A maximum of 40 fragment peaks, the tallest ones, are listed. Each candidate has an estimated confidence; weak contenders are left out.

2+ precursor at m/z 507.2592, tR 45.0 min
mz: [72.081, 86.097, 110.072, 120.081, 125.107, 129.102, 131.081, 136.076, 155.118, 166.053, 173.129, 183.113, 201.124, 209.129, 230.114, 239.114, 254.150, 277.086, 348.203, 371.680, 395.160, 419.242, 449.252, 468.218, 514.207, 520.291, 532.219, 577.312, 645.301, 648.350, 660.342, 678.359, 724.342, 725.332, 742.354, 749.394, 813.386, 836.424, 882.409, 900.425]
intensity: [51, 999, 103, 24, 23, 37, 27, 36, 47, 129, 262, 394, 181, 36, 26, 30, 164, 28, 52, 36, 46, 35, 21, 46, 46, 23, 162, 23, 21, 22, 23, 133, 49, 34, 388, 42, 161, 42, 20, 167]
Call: LSAPIHTQM[Oxidation], 99%
Molecular formula: C43H72N12O14S | Calculated mass: 1012.5012 Da | Precursor error: +2.6 ppm | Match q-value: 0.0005 | Source protein: Outer kinetochore KNL1 complex subunit KNL1 (KNL1, Q8NG31) | Residues: 139-147 | Organism: Homo sapiens
Peaks accounted for: y1+ = 166.05, y3+ = 395.16, y4+ = 532.22, y5+ = 645.30, y6+ = 742.35, y6++ = 371.68, y7+ = 813.39, y8+ = 900.43, b2+ = 201.12, y2-CH4SO+ = 230.11, y2-NH3+ = 277.09, y4-CH4SO+ = 468.22, y4-H2O+ = 514.21, y6-CH4SO+ = 678.36, y6-H2O+ = 724.34, y6-NH3+ = 725.33, y7-CH4SO+ = 749.39, y8-CH4SO+ = 836.42, y8-H2O+ = 882.41, b2-H2O+ = 183.11, b3-H2O+ = 254.15, a2+ = 173.13, internal HT = 239.11, internal PIH = 348.20, internal APIH = 419.24, internal PIHT = 449.25, internal PIHTQ = 577.31, L/I immonium = 86.10, H immonium = 110.07

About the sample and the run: Derived from Homo sapiens. Experimental condition: extract: MHC class I immunoprecipitated peptides. The peptides were not produced by a protease digestion step. Mass spectrometer: orbitrap.